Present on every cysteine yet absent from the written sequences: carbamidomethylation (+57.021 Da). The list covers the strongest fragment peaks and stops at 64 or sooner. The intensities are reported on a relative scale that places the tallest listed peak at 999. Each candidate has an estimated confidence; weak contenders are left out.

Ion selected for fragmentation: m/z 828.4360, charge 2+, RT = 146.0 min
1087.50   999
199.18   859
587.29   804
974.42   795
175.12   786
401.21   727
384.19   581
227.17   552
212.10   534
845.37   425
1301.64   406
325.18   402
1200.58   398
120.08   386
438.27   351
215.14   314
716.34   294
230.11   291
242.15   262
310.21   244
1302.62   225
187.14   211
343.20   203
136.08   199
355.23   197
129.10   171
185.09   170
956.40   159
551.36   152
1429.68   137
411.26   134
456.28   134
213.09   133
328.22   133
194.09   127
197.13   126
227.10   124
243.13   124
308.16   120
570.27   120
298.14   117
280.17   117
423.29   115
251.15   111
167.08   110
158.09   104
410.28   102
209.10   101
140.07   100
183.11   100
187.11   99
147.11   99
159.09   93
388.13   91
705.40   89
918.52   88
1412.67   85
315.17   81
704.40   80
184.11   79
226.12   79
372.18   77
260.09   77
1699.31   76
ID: LLQTLIEEEWPER
Confidence: 99%
PTMs: none
Calculated mass: 1654.8566 Da
Cleavages seen: 10 of 12
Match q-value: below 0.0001
Neutral mass: 1654.857 Da
Interpreted peaks:
ion	m/z
y1-NH3	158.09
imm(W)	159.09
y1	175.12
internal TL-CO	187.14
internal TL-H2O	197.13
a2	199.18
internal QT-H2O	212.10
internal TL	215.14
internal PE	227.10
b2	227.17
internal QT	230.11
internal LQ	242.15
internal IE	243.13
internal TLI-H2O	310.21
internal LQT-H2O	325.18
internal TLI	328.22
internal LQT	343.20
b3	355.23
y3-NH3	384.19
internal EEE	388.13
y3	401.21
b4-H2O	438.27
b4	456.28
b5-H2O	551.36
y4-NH3	570.27
y4	587.29
y5	716.34
y6	845.37
y7-H2O	956.40
y7	974.42
y8	1087.50
y9	1200.58
y10	1301.64
y11-NH3	1412.67
y11	1429.68

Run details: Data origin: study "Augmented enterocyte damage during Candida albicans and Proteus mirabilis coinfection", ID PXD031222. The study covers Candida albicans and Proteus mirabilis HI4320. Recorded for this sample: strain: HI4320; medium: KBM cell culture medium; treatment: none (unconditioned medium); time: 5 h. The digesting enzyme was trypsin. Instrument = Q Exactive HF.